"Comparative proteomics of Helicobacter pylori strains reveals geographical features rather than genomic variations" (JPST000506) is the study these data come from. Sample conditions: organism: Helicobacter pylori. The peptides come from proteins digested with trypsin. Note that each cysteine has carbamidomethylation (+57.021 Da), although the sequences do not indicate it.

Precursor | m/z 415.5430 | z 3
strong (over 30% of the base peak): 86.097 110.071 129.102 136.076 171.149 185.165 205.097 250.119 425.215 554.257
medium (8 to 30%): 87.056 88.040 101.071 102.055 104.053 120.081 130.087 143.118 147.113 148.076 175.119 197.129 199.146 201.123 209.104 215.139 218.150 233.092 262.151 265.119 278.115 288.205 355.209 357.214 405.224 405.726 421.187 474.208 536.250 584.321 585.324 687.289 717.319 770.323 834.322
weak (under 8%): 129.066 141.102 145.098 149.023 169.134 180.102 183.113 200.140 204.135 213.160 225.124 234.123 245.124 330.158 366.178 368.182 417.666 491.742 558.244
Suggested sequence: VVVIM[+15.9949]EHCNK
Confidence: 0.95
Other candidates: -
Modified residues: oxidation on M5 | Chemical formula: C52H89N15O16S2 | Mass error: +1.5 ppm | Intensity explained: 35% | Backbone bonds with an ion: 7 of 9 | Protein match: Succinyl-CoA:3-ketoacid coenzyme A transferase subunit B (F7218_07415, A0A7K1P2N7) | Observed mass: 1243.607 Da | Order taken from the database: C8-N9
Ion assignments: 86.097 imm L/I, 87.056 imm N, 102.055 imm E, 104.053 imm M, 110.071 imm H, 129.102 y1-H2O, 130.087 y1-NH3, 147.113 y1, 171.149 a2, 199.146 b2, 417.666 y6++, 421.187 y3, 474.208 y7++, 558.244 y4, 687.289 y5, 770.323 y6-CH4SO, 834.322 y6